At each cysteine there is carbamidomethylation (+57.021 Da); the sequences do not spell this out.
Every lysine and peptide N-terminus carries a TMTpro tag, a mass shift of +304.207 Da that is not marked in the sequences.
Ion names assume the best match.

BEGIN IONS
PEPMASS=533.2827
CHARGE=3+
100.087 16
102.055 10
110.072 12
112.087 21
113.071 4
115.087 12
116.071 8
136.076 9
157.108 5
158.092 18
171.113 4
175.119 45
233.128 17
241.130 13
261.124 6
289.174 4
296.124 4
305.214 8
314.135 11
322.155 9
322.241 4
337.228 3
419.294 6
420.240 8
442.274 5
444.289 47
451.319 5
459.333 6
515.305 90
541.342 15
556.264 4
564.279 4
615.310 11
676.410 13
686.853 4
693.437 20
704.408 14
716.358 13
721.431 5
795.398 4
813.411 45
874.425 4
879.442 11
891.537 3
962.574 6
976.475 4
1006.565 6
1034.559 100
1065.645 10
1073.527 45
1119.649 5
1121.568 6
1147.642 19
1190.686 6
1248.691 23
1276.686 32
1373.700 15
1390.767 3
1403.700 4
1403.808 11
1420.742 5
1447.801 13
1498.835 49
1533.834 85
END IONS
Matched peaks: 175.119 (y1 +R), 322.155 (y2 +M(+15.99)), 564.279 (y4 +LE), 721.431 (b3 +RPY), 1034.559 (b6 +PTD), 1147.642 (b7 +L), 1276.686 (b8 +E), 157.108 (y1-H2O), 158.092 (y1-NH3), 615.310 (y5-CH4SO), 716.358 (y6-CH4SO), 813.411 (y7-CH4SO), 976.475 (y8-CH4SO), 1073.527 (y9-CH4SO), 541.342 (b2-NH3), 704.408 (b3-NH3), 693.437 (a3), 1006.565 (a6), 1119.649 (a7), 1248.691 (a8), 296.124 (int(PTD-H2O)), 314.135 (int(PTD)), 556.264 (int(PTDLE)), 102.055 (imm(E)), 112.087 (imm(R-NH3)), 136.076 (imm(Y)), 305.214 (whole tag)
Candidate: RPYPTDLEM(+15.99)R
Confidence: confident
Alternative assignments: n/a
Modified residues: oxidation on M9
Chemical formula: C63[13C]7H113N17[15N]2O21S
Calculated mass: 1596.8255 Da
Source protein: Mediator of RNA polymerase II transcription subunit 4 (MED4, Q9NPJ6)
Taxon: Homo sapiens

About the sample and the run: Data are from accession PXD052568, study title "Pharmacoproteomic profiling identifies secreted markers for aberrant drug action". The sample analysed here came from Homo sapiens. The sample: strain: HepaRG. Digested with trypsin.